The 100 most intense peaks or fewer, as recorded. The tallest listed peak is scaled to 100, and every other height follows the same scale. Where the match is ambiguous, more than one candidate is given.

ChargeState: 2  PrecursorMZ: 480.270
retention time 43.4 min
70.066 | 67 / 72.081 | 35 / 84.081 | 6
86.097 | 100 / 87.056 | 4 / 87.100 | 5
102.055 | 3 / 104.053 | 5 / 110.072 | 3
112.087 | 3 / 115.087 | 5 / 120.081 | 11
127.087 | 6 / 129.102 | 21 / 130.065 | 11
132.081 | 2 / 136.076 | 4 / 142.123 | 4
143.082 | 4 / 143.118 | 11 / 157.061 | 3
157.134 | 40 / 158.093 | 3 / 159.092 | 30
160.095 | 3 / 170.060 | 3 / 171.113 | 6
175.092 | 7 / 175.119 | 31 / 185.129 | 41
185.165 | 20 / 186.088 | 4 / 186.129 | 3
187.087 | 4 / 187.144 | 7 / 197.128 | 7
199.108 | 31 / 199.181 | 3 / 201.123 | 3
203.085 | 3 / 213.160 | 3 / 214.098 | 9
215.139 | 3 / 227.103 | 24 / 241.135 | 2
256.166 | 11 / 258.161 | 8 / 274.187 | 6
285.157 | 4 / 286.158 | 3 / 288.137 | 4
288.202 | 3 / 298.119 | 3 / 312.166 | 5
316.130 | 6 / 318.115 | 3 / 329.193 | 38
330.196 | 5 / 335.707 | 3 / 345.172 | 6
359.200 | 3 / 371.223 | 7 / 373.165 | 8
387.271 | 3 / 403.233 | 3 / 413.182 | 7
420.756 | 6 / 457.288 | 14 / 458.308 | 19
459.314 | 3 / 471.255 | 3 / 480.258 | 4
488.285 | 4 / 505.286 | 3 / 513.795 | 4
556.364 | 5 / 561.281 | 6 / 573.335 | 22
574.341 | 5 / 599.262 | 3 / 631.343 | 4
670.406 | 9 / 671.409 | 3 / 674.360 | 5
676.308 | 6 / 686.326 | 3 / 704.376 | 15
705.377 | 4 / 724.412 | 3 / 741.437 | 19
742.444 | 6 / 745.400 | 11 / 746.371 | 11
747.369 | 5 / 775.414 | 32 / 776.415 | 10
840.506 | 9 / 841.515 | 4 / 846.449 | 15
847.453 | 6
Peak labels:
mz,ion
175.119,y1+ +R
288.202,y2+ +L
387.271,y3+ +V
458.308,y4+ +A
573.335,y5+ +D
704.376,y6+ +M
775.414,y7+ +A
846.449,y8+ +A
185.129,b2+ +LA
256.166,b3+ +A
158.093,y1-NH3+
157.134,a2+
72.081,immonium V
86.097,immonium L/I
104.053,immonium M
112.087,immonium R-NH3
87.100,immonium L/I isotope
459.314,y4+ isotope
574.341,y5+ isotope
705.377,y6+ isotope
776.415,y7+ isotope
847.453,y8+ isotope
Best hit: LAAMDAVLR
Probability correct: 99%
Alternatives: none
Molecular formula: C41H74N12O12S
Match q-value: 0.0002
Observed mass: 958.525 Da

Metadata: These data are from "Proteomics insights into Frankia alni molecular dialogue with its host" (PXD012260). The sample was prepared from Frankia alni ACN14a. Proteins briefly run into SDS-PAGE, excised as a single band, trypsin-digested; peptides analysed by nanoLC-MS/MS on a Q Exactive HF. Conditions of this sample: strain: ACN14a. Digestion of the proteins employed trypsin.